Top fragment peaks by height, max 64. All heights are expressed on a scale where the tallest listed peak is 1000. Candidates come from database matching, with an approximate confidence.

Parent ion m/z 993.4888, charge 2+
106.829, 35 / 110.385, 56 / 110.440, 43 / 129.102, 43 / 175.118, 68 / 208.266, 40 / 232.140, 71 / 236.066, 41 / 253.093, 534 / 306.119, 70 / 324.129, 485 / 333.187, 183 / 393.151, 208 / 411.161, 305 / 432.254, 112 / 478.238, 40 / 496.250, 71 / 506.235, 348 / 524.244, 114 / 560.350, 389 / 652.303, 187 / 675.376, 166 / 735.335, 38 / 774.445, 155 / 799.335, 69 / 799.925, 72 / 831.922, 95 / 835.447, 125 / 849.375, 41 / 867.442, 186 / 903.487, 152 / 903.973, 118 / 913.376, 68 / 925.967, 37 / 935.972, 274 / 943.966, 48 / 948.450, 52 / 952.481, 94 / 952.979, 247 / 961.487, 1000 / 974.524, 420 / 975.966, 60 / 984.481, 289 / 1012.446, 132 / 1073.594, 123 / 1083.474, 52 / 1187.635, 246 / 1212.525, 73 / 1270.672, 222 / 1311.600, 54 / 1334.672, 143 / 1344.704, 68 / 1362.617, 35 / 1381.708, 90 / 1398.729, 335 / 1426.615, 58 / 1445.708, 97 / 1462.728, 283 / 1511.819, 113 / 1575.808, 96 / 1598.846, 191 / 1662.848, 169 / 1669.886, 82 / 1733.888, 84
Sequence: DHASIQM[Oxidation]NVAEVDKVTGR
Chance of being right: 99%
Other possibilities: none in contention
Mods: oxidation on M7
Mass error: -0.3 ppm
Explained intensity: 90%
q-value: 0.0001
Fragment ions: y1 at 175.118; y2 at 232.140; b2 at 253.093; b3-H2O at 306.119; b3 at 324.129; y3 at 333.187; b4-H2O at 393.151; b4 at 411.161; y4 at 432.254; a5 at 496.250; b5-H2O at 506.235; b5 at 524.244; y5 at 560.350; b6 at 652.303; y6 at 675.376; b7-CH4SO at 735.335; y7 at 774.445; b7 at 799.335; y15-CH4SO^2 at 799.925; y15^2 at 831.922; y16-CH4SO^2 at 835.447; y16^2 at 867.442; y8 at 903.487; y17-CH4SO^2 at 903.973; b8 at 913.376; y17^2 at 935.972; b9-CH4SO at 948.450; parent-CH4SO^2 at 961.487; y9 at 974.524; parent-H2O^2 at 984.481; b9 at 1012.446; y10 at 1073.594; y11 at 1187.635; b11 at 1212.525; y12-CH4SO at 1270.672; b12 at 1311.600; y12 at 1334.672; b13-CH4SO at 1362.617; y13-CH4SO at 1398.729; b13 at 1426.615; y13-NH3 at 1445.708; y13 at 1462.728; y14-CH4SO at 1511.819; y14 at 1575.808; y15-CH4SO at 1598.846; y15 at 1662.848; y16-CH4SO at 1669.886; y16 at 1733.888

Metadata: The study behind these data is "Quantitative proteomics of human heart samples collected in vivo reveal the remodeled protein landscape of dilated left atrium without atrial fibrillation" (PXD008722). Source organism: Homo sapiens. Protein digestion was performed with trypsin. The mass spectrometer used was Q Exactive, with HCD as the fragmentation method.